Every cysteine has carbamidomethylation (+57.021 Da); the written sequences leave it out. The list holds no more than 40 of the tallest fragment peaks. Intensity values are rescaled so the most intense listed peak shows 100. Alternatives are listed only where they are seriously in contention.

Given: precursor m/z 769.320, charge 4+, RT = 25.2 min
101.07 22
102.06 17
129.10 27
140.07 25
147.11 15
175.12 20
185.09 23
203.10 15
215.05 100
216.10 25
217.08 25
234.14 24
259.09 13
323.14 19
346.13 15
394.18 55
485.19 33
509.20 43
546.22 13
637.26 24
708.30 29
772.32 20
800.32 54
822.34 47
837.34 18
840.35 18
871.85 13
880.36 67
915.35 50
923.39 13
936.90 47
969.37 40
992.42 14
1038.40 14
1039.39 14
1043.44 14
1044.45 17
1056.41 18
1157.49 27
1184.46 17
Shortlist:
#1 ETQTHENM(ox)SQLSEEEQNKDYQDCSK: secure, 99%
Modified residues: oxidation on M8; Molecular formula: C121H188N36O54S2; Theoretical neutral mass: 3073.2513 Da; Intensity explained: 78%; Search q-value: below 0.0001; Protein's organism: Homo sapiens
Matched peaks: 147.11 y1; 234.14 y2; 394.18 y3; 509.20 y4; 637.26 y5; 800.32 y6; 915.35 y7; 1043.44 y8; 1157.49 y9; 772.32 y12(2+); 880.36 y14(2+); 936.90 y15(2+); 1044.45 y17(2+); 840.35 b7; 129.10 y1-18; 871.85 y14-17(2+); 992.42 y16-17(2+); 708.30 b6-18; 822.34 b7-18; 923.39 b8-64; 969.37 b8-18; 485.19 b8-18(2+); 1056.41 b9-18; 1184.46 b10-18; 102.06 a1; 203.10 a2; 216.10 int SQ; 217.08 int SE; 259.09 int EE; 346.13 int SEE; 101.07 Q immonium

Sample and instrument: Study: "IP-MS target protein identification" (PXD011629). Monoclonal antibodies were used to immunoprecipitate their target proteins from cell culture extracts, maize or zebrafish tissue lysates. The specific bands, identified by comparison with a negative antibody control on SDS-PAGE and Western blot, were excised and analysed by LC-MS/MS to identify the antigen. Conditions of this sample: material: SDS-PAGE gel band of immunoprecipitate; treatment: immunoprecipitation with monoclonal antibody; extract: antibody pull-down, in-gel digest. The proteins underwent trypsin digestion. Precursor fragmentation: HCD.